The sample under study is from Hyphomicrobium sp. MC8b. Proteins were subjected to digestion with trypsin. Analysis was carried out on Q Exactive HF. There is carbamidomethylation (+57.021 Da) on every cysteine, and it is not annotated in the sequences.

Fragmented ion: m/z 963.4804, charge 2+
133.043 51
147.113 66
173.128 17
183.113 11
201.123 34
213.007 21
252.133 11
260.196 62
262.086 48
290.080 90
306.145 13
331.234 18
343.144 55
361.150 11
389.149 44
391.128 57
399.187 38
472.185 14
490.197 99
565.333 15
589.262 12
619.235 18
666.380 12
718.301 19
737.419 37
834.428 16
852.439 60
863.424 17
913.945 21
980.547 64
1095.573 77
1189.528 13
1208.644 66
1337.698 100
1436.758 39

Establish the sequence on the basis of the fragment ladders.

The precursor is at m/z 963.4804, its charge is 2+, and its neutral mass is 1924.946 Da.

y ladder (C-terminus first), start = water + proton (19.018):
y1 147.113: +128.095 = K
y2 260.196: +113.083 = L/I
y3 331.234: +71.038 = A
y5 565.333: +234.099 = tentatively A + Y, or F + S, or H + P, order unknown
y6 666.380: +101.047 = T
y7 737.419: +71.039 = A
y8 852.439: +115.020 = D
y9 980.547: +128.108 = K
y10 1095.573: +115.026 = D
y11 1208.644: +113.071 = L/I
y12 1337.698: +129.054 = possibly E
y13 1436.758: +99.060 = V
Subtract the last y ion from the whole peptide (MH+): 489.20 = an open gap

In the b series, reading runs from the N-terminus and begins at a proton (1.007):
b2 201.123: +200.116 = tentatively L/I + S, or T + V, order unknown
b3 361.150: +160.027 = C(+57.02)
b4 490.197: +129.047 = E
b5 589.262: +99.065 = V
b6 718.301: +129.039 = possibly E
b? 1189.528: +471.227 = an open gap

These steps get as far as [gap 200.116]CEV[gap 129.039]LDKDAT[gap 234.099]ALK, leaving the gaps open. Leu and Ile weigh the same, so both are written L.

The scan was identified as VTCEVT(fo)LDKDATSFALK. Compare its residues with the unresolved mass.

VT accounts for the 200.116 gap (calc. 200.116).
T(fo) accounts for the 129.039 gap (calc. 129.043).
SF accounts for the 234.099 gap (calc. 234.100).
Its calculated mass is 1924.945 Da, and the precursor gives 1924.946.

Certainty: 90%
Annotated peaks:
y1 147.11
y2 260.20
y3 331.23
y5 565.33
y6 666.38
y7 737.42
y8 852.44
y9 980.55
y10 1095.57
y11 1208.64
y12 1337.70
y13 1436.76
y15++ 863.42
y16++ 913.95
b2 201.12
b3 361.15
b4 490.20
b5 589.26
b6 718.30
b10 1189.53
y8-H2O 834.43
b2-H2O 183.11
b3-H2O 343.14
b4-H2O 472.19
a2 173.13
internal TC 262.09
internal CE 290.08
internal SFA 306.15
internal CEV 389.15
internal TCE 391.13
C(cam) immonium 133.04